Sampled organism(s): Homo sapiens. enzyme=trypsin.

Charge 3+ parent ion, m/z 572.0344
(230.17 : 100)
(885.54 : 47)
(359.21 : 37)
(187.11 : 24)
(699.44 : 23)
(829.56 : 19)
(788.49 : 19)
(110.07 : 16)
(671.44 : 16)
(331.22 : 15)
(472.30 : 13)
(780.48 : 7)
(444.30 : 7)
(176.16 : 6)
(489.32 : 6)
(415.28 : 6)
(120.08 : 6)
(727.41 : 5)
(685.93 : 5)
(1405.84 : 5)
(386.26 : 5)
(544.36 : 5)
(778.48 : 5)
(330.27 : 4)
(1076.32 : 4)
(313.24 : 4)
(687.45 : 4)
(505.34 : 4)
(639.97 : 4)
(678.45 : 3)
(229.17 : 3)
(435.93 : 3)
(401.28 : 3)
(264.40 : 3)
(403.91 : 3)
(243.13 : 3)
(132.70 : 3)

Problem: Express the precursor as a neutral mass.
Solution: 1713.081 Da [(m/z − 1.00728) × 3].

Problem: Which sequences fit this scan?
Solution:
  [+229.1629]-EIK[+229.1629]PPFK[+229.1629]PA - 99%

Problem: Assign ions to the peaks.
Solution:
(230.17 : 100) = intact tag
(885.54 : 47) = y6
(359.21 : 37) = b1
(187.11 : 24) = y2
(699.44 : 23) = int. K[+229.1629]PPF
(829.56 : 19) = b3
(788.49 : 19) = y5
(110.07 : 16) = ?
(671.44 : 16) = ?
(331.22 : 15) = a1
(472.30 : 13) = b2
(780.48 : 7) = ?
(444.30 : 7) = a2
(176.16 : 6) = ?
(489.32 : 6) = ?
(415.28 : 6) = b3^2
(120.08 : 6) = immonium F
(727.41 : 5) = ?
(685.93 : 5) = ?
(1405.84 : 5) = ?
(386.26 : 5) = ?
(544.36 : 5) = y3
(778.48 : 5) = ?
(330.27 : 4) = ?
(1076.32 : 4) = ?
(313.24 : 4) = ?
(687.45 : 4) = ?
(505.34 : 4) = ?
(639.97 : 4) = ?
(678.45 : 3) = y8^2
(229.17 : 3) = ?
(435.93 : 3) = ?
(401.28 : 3) = ?
(264.40 : 3) = ?
(403.91 : 3) = ?
(243.13 : 3) = ?
(132.70 : 3) = ?

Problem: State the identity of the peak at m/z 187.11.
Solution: The peak at m/z 187.11 is assigned to y2, which represents the last 2 residues (PA), charge 1+.

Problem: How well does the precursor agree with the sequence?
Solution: m/z (calc) = 572.0339; error = +0.9 ppm.

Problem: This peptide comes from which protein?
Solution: Ribosomal protein S6 kinase alpha-1 (RPS6KA1, Q15418), residues 333 to 341; it is shared, with other genes numbering 1.